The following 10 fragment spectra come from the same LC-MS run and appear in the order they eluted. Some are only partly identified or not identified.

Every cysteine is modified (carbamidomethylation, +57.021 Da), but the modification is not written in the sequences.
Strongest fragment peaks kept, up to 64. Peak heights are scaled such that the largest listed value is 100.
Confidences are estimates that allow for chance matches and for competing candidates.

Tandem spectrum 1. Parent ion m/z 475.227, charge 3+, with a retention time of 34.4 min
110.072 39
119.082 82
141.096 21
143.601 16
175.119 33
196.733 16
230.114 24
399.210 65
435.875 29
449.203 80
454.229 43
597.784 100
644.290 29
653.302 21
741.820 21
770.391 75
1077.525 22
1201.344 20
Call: TQDATHGNSLSHR (90%)
Peak annotations: 597.784 y11(2+), 770.391 y7, 399.210 y3, 454.229 y8(2+), 110.072 H immonium, 175.119 y1, 230.114 b2, 653.302 y12-NH3(2+)

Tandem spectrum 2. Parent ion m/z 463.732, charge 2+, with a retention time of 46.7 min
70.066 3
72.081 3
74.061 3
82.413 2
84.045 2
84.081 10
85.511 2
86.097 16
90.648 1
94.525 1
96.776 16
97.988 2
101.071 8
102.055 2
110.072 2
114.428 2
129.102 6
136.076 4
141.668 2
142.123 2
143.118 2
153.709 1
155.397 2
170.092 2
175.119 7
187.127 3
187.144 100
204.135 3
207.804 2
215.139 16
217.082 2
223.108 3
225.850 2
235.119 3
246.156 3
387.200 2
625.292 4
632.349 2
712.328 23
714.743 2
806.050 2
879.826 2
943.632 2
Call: TISYSEAR (98%)
Peak annotations: 187.144 a2, 712.328 y6, 215.139 b2, 86.097 L/I immonium, 175.119 y1, 625.292 y5, 136.076 Y immonium, 74.061 a1, 223.108 y4-NH3(2+), 246.156 y2, 84.045 E-H2O immonium, 217.082 internal-SE, 102.055 E immonium

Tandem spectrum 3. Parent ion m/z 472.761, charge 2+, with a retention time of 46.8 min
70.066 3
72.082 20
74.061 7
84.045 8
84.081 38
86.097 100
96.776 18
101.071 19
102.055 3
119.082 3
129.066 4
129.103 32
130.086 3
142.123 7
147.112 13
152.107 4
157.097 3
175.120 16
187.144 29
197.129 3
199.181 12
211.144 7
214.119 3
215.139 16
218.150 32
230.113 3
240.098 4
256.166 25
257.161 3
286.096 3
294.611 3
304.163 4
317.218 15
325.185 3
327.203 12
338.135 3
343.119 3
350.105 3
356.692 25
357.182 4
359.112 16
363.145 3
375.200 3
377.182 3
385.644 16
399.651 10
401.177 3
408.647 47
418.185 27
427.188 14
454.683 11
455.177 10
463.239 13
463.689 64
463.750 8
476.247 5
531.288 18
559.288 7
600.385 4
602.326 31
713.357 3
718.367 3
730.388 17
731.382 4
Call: LTQALNER (99%)
Peak annotations: 86.097 L/I immonium, 602.326 y5, 187.144 a2, 356.692 y6-H2O(2+), 101.071 Q immonium, 531.288 y4, 730.388 y6, 215.139 b2, 175.120 y1, 84.045 E-H2O immonium, 463.750 parent-H2O(2+), 74.061 T immonium, 304.163 y2, 357.182 y6-NH3(2+), 325.185 b3-H2O, 197.129 b2-H2O, 401.177 y3-NH3, 713.357 y6-NH3, 102.055 E immonium

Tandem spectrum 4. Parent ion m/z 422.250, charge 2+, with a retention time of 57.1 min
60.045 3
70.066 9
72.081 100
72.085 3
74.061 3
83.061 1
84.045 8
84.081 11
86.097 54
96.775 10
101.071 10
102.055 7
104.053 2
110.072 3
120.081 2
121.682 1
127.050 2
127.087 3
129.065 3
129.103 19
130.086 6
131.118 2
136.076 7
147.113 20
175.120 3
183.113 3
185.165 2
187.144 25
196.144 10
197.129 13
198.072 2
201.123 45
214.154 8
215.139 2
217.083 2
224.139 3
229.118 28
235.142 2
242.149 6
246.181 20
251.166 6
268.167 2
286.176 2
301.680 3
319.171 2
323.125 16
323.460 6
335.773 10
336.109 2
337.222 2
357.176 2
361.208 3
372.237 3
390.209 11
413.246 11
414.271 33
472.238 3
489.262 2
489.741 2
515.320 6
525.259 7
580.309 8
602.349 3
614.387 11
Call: QILQDVK (99%)
Peak annotations: 72.081 V immonium, 86.097 L/I immonium, 147.113 y1, 246.181 y2, 129.103 y1-H2O, 413.246 parent-H2O(2+), 84.081 K-NH3 immonium, 101.071 a1, 214.154 a2, 580.309 b5-H2O, 84.045 Q-NH3 immonium, 242.149 b2, 130.086 y1-NH3, 472.238 y4-NH3, 301.680 y5(2+), 602.349 y5, 361.208 y3, 224.139 b2-H2O, 357.176 internal-LQD, 337.222 b3-H2O, 489.262 y4

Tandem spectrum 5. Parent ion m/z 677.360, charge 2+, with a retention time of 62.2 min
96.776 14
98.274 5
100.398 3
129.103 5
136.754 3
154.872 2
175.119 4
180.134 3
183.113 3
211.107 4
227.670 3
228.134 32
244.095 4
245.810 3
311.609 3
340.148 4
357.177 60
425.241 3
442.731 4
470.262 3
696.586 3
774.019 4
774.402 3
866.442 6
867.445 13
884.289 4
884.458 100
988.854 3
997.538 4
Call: LNEIPQENIQR (90%)
Peak annotations: 884.458 y7, 357.177 b3, 228.134 b2, 866.442 y7-H2O, 211.107 b2-NH3, 244.095 internal-NE, 340.148 b3-NH3, 997.538 y8, 175.119 y1, 442.731 y7(2+), 470.262 b4

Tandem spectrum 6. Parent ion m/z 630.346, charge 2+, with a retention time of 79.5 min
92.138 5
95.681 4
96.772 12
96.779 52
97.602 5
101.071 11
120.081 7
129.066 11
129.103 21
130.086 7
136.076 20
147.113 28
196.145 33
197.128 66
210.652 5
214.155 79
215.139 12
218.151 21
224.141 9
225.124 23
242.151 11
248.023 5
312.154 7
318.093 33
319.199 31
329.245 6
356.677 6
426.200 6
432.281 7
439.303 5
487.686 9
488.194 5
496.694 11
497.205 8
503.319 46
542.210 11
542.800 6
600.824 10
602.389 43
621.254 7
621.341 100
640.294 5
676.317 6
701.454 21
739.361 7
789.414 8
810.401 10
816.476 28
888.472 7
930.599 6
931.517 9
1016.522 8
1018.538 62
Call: QISDDVVALTAK (99%)
Peak annotations: 621.341 parent-H2O(2+), 214.155 a2, 197.128 internal-LT-H2O, 1018.538 y10, 503.319 y5, 602.389 y6, 318.093 internal-SDD, 319.199 y3, 147.113 y1, 816.476 y8, 225.124 b2-NH3, 129.103 y1-H2O, 218.151 y2, 701.454 y7, 215.139 internal-LT, 101.071 a1, 542.210 b5-NH3, 242.151 b2, 810.401 b8-H2O, 931.517 y9, 224.141 b2-H2O, 312.154 b3-NH3, 130.086 y1-NH3, 739.361 b7-H2O, 432.281 y4, 426.200 b4-H2O, 640.294 b6-H2O

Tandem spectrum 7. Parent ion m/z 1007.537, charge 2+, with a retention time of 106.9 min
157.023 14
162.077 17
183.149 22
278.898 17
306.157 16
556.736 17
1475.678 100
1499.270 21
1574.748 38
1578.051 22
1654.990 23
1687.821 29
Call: KVVIVGCGAQGLNQGLNMR (60%); something unlisted (40%)
Peak annotations: 1475.678 y14, 1574.748 y15, 1687.821 y16, 306.157 y2

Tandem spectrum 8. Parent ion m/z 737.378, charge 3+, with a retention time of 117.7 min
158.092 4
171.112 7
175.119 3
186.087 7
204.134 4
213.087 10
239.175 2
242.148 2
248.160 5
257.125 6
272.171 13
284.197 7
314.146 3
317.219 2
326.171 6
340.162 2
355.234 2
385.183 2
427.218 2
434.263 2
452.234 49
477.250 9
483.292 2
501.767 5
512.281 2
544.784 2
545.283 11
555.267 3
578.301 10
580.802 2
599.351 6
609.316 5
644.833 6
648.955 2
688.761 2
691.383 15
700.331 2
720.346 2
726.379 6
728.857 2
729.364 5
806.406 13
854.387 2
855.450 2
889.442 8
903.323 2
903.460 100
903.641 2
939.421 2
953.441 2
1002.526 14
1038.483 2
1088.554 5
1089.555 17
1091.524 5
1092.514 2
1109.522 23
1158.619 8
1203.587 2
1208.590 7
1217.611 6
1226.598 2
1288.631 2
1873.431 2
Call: VALAGAQDYYGVVPDLTCLGK (99%)
Peak annotations: 903.460 y8, 452.234 y8(2+), 1109.522 b11, 691.383 y6, 1002.526 y9, 806.406 y7, 213.087 internal-PD, 578.301 y5, 477.250 y4, 889.442 b9, 1158.619 y11, 1208.590 b12, 284.197 b3, 171.112 b2, 726.379 b8, 326.171 internal-PDL, 257.125 internal-GAQ, 1091.524 b11-H2O, 501.767 y9(2+), 204.134 y2, 427.218 internal-PDLT, 355.234 b4, 317.219 y3, 483.292 b6, 700.331 internal-PDLTCL, 242.148 internal-LAG

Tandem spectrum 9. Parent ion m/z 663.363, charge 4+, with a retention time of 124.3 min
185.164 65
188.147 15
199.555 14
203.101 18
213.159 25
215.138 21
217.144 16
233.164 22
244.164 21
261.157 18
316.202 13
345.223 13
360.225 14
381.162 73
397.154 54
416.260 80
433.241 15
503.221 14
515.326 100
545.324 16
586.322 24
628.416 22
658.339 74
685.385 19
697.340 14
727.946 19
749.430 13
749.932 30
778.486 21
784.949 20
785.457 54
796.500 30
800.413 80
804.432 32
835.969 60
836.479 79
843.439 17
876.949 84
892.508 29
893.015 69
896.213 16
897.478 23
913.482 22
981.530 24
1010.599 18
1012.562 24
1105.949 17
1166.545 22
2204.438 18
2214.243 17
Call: IVFLESPGSITMEVHDVPAIVAAVR (90%)
Peak annotations: 515.326 y5, 416.260 y4, 185.164 a2, 804.432 y15(2+), 796.500 y8, 213.159 b2, 981.530 y19(2+), 628.416 y6, 1010.599 y10, 360.225 b3, 345.223 y3

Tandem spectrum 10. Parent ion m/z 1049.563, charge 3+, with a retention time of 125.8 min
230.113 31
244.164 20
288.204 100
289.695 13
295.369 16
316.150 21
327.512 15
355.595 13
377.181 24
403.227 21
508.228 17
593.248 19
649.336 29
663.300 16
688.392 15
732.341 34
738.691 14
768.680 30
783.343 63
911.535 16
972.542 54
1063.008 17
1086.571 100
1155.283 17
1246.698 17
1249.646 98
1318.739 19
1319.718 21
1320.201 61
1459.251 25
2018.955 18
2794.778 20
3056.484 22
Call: LSDVDTTPVVVNGVVFALAYNGNLTALDLR (90%)
Peak annotations: 288.204 y2, 1086.571 y10, 1249.646 y11, 972.542 y9, 732.341 b7, 316.150 b3, 403.227 y3, 688.392 y6

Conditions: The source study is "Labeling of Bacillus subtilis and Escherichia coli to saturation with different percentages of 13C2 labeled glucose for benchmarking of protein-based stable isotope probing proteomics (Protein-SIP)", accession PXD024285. Species listed for the study: Escherichia coli and Bacillus subtilis subsp. subtilis 6051-HGW. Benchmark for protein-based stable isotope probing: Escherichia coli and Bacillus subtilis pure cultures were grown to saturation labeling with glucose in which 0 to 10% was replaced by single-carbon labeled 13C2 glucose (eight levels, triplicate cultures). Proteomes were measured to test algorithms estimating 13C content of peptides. Proteins were digested with trypsin. Fragmentation by HCD; spectra measured on Q Exactive Plus.